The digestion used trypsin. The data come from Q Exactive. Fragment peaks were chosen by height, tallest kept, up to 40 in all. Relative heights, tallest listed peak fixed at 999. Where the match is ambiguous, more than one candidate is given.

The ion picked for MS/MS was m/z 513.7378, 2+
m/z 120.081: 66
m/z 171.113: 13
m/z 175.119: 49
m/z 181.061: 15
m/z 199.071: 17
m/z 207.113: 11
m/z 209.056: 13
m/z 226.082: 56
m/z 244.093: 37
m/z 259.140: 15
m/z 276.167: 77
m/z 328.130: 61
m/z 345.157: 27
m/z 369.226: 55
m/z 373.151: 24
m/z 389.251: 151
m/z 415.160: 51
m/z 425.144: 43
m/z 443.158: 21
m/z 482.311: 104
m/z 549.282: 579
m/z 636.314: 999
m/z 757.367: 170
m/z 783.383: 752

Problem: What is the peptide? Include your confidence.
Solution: ENFSC[+57.0215]LTR
P(correct): 99%
Alternatives: none close

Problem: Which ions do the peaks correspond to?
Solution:
mz,ion
120.081,Imm-F
175.119,y1
226.082,b2-H2O
244.093,b2
259.140,y2-NH3
276.167,y2
373.151,b3-H2O
389.251,y3
549.282,y4
636.314,y5
783.383,y6

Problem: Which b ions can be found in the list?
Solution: b2.

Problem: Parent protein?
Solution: Malate dehydrogenase, cytoplasmic (MDH1, P40925), residues 150 to 157.